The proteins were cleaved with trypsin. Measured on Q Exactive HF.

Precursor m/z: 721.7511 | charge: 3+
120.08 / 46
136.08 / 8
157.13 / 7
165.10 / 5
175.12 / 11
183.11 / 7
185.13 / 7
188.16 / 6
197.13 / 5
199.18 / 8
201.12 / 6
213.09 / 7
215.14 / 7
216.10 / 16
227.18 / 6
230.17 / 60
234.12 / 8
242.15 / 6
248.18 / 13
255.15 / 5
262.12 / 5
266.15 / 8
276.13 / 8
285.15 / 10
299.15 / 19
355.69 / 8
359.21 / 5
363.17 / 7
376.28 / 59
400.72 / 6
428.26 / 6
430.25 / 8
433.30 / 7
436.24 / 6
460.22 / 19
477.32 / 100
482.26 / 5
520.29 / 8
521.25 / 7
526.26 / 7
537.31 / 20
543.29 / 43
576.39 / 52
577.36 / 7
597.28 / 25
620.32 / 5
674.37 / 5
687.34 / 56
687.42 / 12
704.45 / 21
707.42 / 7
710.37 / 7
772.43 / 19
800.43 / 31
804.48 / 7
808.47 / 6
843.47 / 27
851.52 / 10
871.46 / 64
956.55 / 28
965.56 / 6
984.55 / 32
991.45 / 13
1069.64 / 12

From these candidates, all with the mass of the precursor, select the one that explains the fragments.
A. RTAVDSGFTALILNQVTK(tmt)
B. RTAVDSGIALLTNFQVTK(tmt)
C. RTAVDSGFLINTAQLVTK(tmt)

B, RTAVDSGIALLTNFQVTK(tmt).

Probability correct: 99%
Ion assignments: 120.08: imm(F); 157.13: int IA-CO; 165.10: b3^2+; 183.11: int VT-H2O; 185.13: int IA; 197.13: int LT-H2O; 199.18: int LL-CO; 201.12: int VT; 215.14: int LT; 216.10: int TN; 227.18: int LL; 230.17: cleaved tag; 234.12: int NF-CO; 242.15: int GIA; 262.12: int NF; 276.13: int FQ; 363.17: int TNF; 376.28: y1; 400.72: b8^2+; 428.26: b4; 436.24: b9^2+; 477.32: y2; 526.26: b5-NH3; 543.29: b5; 576.39: y3; 687.34: b7; 687.42: y4-NH3; 704.45: y4; 772.43: a8; 800.43: b8; 843.47: a9; 851.52: y5; 871.46: b9; 956.55: a10; 965.56: y6; 984.55: b10